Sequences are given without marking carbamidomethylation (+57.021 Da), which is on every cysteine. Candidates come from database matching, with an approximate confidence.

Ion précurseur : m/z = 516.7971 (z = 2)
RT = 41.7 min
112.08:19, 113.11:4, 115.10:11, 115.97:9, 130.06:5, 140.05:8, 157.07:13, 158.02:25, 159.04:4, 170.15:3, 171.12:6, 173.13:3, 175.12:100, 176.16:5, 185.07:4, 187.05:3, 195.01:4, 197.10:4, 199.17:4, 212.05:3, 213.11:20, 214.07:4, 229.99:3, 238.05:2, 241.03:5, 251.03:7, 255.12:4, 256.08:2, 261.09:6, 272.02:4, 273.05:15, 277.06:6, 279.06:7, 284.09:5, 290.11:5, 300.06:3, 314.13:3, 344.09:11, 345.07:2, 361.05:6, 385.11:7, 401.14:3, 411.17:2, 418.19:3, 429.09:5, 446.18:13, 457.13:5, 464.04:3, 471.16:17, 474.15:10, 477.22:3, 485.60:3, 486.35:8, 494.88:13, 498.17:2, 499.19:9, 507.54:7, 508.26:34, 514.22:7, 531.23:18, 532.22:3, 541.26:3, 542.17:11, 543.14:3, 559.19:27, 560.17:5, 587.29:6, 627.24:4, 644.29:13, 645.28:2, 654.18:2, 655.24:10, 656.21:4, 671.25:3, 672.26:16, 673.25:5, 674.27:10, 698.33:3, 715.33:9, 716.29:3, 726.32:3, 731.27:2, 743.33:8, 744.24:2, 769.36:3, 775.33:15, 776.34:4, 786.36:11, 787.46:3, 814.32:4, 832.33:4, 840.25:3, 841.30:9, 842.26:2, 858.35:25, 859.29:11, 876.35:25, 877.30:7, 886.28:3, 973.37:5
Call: RTTSILADR
P(correct): 99%
Other possibilities: nothing close
Chemical formula: C42H77N15O15
Monoisotopic mass: 1031.5724 Da
Error: +7.1 ppm
Explained intensity: 57%
From protein: Uncharacterized protein ORF83 (ORF83, F1D1A5)
Location: 45-53
Measured neutral mass: 1031.580 Da
Residues whose order the peaks leave open: none
Explained peaks:
157.07	y1-H2O
158.02	y1-NH3
175.12	y1
229.99	a2
241.03	b2-NH3
272.02	y2-H2O
273.05	y2-NH3
290.11	y2
344.09	y3-NH3
361.05	y3
418.19	a4
429.09	b4-NH3
446.18	b4
457.13	y4-NH3
474.15	y4
531.23	a5
541.26	b5-H2O
542.17	b5-NH3
543.14	b5-NH3 isotope
559.19	b5
560.17	b5 isotope
587.29	y5
644.29	a6
655.24	b6-NH3
672.26	b6
673.25	b6 isotope
674.27	y6
715.33	a7
726.32	b7-NH3
743.33	b7
744.24	b7 isotope
775.33	y7
776.34	y7 isotope
841.30	b8-NH3
842.26	b8-NH3 isotope
858.35	b8
859.29	b8 isotope
876.35	y8
877.30	y8 isotope

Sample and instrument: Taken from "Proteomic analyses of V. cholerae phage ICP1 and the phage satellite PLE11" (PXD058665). Species listed for the study: Vibrio cholerae O1 biovar El Tor str. N16961 and Vibrio phage ICP1_2006_E. Sample conditions: strain: ICP1_2006_Dha_E deltaCRISPR deltacas2-3; material: purified ICP1 virions; genotype: PLE-negative host; treatment: infection with ICP1_2006_Dha_E deltaCRISPR deltacas2-3 at MOI 2.5. Proteolysis was carried out with trypsin. These are HCD spectra acquired on Orbitrap Fusion Lumos. Fragment tolerance: 0.5 m/z.